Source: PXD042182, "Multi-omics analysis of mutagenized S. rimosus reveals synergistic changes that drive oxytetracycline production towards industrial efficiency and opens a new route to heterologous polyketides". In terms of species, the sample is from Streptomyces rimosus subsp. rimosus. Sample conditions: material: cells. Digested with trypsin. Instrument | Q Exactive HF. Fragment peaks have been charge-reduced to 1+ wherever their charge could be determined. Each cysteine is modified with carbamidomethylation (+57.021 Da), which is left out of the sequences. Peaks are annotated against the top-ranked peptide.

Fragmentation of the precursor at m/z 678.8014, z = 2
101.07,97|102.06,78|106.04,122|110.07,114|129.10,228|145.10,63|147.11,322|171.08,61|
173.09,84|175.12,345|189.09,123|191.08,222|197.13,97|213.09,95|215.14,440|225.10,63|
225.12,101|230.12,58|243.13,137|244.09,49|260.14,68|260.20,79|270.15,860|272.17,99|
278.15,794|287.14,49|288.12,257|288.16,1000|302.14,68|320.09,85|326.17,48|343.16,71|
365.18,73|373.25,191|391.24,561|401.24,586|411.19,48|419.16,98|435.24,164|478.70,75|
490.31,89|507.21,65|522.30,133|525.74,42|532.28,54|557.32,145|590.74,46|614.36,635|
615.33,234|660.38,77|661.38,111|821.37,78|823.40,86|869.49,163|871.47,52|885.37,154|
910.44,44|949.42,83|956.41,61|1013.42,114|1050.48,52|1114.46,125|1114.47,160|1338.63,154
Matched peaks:
- y1 +K, 147.11
- y3 +CK, 435.24
- y7, 885.37
- y8 +A, 956.41
- y8(2+), 478.70
- y9 +G, 1013.42
- y9(2+), 507.21
- y10 +T, 1114.47
- b2 +EL, 243.13
- y1-H2O, 129.10
- y7-CH4SO, 821.37
- y9-CH4SO, 949.42
- y10-CH4SO, 1050.48
- b2-H2O, 225.12
- b3-H2O, 326.17
- a1, 102.06
- a2, 215.14
Top candidate: ELTGAGM(ox)MDCKK 50%; or ELTGAGMM(ox)DCKK 50%
Too few site-determining ions to place the modification firmly.
Measured neutral mass: 1355.588 Da